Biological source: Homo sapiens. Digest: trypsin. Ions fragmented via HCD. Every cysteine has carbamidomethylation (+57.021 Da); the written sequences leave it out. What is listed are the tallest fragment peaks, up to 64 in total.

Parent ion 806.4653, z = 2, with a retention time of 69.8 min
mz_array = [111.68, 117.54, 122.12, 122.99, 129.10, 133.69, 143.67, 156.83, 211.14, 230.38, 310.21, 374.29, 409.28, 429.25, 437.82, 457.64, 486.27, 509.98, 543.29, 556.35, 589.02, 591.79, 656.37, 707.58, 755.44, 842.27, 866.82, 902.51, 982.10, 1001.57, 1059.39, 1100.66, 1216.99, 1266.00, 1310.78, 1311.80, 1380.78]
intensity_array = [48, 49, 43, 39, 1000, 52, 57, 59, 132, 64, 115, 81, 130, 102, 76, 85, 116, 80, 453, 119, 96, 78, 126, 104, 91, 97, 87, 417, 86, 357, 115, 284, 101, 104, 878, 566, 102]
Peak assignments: y5 at 429.25 | y6 at 486.27 | y7 at 543.29 | y8 at 656.37 | y9 at 755.44 | y10 at 902.51 | y11 at 1001.57 | y12 at 1100.66 | y14 at 1310.78 | y1-18 at 129.10 | PL internal at 211.14 | PLV internal at 310.21 | PLVV internal at 409.28 | PLVVF internal at 556.35
Best match: [+42.0106]-MKPLVVFVLGGPGAGK
Estimated confidence: secure, 98%
Other contenders: none
Modifications: acetylation on the N-terminus
Molecular formula: C76H126N18O18S
Monoisotopic mass: 1610.9218 Da
Precursor mass error: -3.6 ppm
Intensity explained: 66%
Protein match: UMP-CMP kinase (CMPK1, P30085)
Position in protein: 1-16
Organism: Homo sapiens
Precursor neutral mass: 1610.916 Da
Order not fixed by the main ion series: M1-K2, P3-L4, P12-K16